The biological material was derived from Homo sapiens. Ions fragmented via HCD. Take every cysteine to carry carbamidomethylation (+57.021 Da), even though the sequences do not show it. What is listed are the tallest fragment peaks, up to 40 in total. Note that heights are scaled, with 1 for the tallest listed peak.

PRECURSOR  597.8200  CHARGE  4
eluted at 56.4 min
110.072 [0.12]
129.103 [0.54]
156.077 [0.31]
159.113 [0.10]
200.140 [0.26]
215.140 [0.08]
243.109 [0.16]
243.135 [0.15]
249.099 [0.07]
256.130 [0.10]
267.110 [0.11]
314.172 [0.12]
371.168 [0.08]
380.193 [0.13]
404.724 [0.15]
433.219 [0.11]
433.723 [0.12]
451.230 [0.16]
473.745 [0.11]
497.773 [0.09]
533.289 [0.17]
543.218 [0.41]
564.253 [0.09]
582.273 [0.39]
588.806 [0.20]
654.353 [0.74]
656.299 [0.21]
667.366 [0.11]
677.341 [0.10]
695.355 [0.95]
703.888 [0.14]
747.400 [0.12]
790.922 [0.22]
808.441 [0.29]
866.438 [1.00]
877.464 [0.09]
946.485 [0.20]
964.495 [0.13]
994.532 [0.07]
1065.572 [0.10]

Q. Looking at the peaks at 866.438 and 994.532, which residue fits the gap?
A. The difference is 128.094, which corresponds to lysine (K), residue mass 128.095.

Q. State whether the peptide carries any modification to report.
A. Modifications to report: none.

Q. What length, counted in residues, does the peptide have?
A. Residue count: 22.

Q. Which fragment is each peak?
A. 110.072 = imm H | 156.077 = y1 | 200.140 = internal AK | 215.140 = internal LE-CO | 243.109 = y2 | 243.135 = internal LE | 249.099 = b2-H2O | 267.110 = b2 | 314.172 = internal LEA | 371.168 = y3 | 380.193 = b3 | 404.724 = b7(2+) | 433.219 = b4-H2O | 433.723 = y8(2+) | 451.230 = b4 | 497.773 = y9(2+) | 533.289 = y10(2+) | 543.218 = y5 | 582.273 = b5 | 588.806 = y11-H2O(2+) | 654.353 = y12(2+) | 656.299 = y6 | 667.366 = a6 | 677.341 = b6-H2O | 695.355 = b6 | 703.888 = y13(2+) | 747.400 = y14(2+) | 790.922 = y15(2+) | 808.441 = b7 | 866.438 = y8 | 877.464 = b8-H2O | 964.495 = b9-H2O | 994.532 = y9 | 1065.572 = y10

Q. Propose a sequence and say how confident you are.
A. EHLAMLLSSVLEAKPLLGDQSH
How sure: very high, 99%

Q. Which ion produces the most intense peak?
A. The identity of the m/z 866.438 peak is y8: the last 8 residues (PLLGDQSH), charge 1+.

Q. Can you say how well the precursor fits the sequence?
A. Against the calculated m/z of 597.8202, the error is -0.4 ppm.